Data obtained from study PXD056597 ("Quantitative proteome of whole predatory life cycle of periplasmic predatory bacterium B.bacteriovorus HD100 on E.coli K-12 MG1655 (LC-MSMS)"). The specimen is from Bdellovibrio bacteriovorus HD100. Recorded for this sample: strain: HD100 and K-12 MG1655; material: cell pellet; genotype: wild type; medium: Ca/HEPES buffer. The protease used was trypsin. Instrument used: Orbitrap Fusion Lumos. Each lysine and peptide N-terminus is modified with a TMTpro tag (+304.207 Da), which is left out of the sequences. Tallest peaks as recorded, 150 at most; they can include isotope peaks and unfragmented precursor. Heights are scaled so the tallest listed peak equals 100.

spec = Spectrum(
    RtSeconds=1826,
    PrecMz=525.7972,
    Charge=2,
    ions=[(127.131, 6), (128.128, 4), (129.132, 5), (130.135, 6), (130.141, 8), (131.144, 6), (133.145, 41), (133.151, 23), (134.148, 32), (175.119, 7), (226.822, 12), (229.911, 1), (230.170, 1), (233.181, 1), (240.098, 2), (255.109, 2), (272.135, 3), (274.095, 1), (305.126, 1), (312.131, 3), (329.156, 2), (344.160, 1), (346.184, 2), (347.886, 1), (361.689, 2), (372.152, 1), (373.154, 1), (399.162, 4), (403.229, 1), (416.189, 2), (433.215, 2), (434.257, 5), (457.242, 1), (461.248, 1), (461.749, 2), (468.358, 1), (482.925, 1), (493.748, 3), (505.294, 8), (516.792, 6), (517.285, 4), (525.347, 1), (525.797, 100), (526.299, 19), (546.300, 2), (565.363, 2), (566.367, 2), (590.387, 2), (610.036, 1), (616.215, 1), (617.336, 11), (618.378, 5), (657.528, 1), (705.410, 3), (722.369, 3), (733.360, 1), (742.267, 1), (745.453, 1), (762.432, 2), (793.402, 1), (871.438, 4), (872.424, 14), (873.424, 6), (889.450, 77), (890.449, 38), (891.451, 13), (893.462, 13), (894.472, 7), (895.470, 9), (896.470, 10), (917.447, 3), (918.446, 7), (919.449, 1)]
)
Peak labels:
reporter ion 127.131
reporter ion 128.128
reporter ion 129.132
reporter ion 130.135
reporter ion 130.141
reporter ion 131.144
reporter ion 133.145
reporter ion 133.151
reporter ion 134.148
y1 175.119
y2-NH3 272.135
y3-NH3 329.156
y3 346.184
y4-NH3 416.189
y4 433.215
b1 434.257
b2 505.294
p-H2O++ 516.792
p-NH3++ 517.285
p++ 525.797
p++ iso1 526.299
y5 546.300
a3 590.387
y6 617.336
b3 618.378
b4 705.410
b5 762.432
Likeliest peptide: EALSGNR
Match probability: 99%
Next best: -
Mods: only the fixed ones
Formula: C37[13C]7H76N12[15N]2O15
Theoretical neutral mass: 1049.5790 Da
Error: +0.8 ppm
Matched intensity: 55%
From protein: Transglycosylase SLT domain-containing protein (Bd0645, Q6MQ40)
Taxon: Bdellovibrio bacteriovorus
Residues whose order the peaks leave open: none